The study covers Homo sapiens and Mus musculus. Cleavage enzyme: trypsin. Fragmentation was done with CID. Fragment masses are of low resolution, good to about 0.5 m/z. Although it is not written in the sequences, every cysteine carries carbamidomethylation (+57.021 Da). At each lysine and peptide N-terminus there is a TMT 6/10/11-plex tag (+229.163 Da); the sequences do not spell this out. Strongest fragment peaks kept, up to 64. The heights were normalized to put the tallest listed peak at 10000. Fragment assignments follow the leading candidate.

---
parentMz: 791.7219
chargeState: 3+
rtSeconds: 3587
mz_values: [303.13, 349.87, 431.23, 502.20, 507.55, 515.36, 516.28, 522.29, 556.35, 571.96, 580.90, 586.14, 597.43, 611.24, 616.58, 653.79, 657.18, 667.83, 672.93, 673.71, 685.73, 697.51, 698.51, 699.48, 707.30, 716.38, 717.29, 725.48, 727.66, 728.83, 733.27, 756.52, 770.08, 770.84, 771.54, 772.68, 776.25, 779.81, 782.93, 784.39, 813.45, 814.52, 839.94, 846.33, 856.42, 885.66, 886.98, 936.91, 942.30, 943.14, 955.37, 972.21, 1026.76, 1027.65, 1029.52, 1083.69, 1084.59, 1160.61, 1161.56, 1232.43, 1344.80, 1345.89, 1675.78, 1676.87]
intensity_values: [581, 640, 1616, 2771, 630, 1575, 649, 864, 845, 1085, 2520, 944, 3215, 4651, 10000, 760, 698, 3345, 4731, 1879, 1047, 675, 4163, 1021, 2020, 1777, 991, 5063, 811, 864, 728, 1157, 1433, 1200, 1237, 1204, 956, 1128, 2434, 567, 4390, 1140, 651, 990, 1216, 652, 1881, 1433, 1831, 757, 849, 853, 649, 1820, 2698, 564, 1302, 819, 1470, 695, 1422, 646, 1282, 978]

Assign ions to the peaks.
303.13  y2+
349.87  y6++
431.23  y3+
502.20  y4+
515.36  b3+ or y9++
571.96  y10++
580.90  b8++
616.58  b9++
672.93  b10++
698.51  y6+
699.48  y6+ iso1
707.30  b11-H2O++
716.38  b11++
813.45  y7+
814.52  y7+ iso1
846.33  b6+
856.42  y15-H2O++
886.98  b14++
936.91  b15++
942.30  y8+
943.14  y8+ iso1
972.21  b16++
1029.52  y9+
1160.61  b8+
1344.80  b10+
1345.89  b10+ iso1
1675.78  b13+
1676.87  b13+ iso1

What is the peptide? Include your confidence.
#1 LGDEDSWQALSEDPVAQQR | very high, 99%

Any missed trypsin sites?
No site was missed.

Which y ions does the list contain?
y2, y3, y4, y6, y7, y8, y9 and y10.

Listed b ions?
b6, b8, b9, b10, b11, b13, b14, b15 and b16.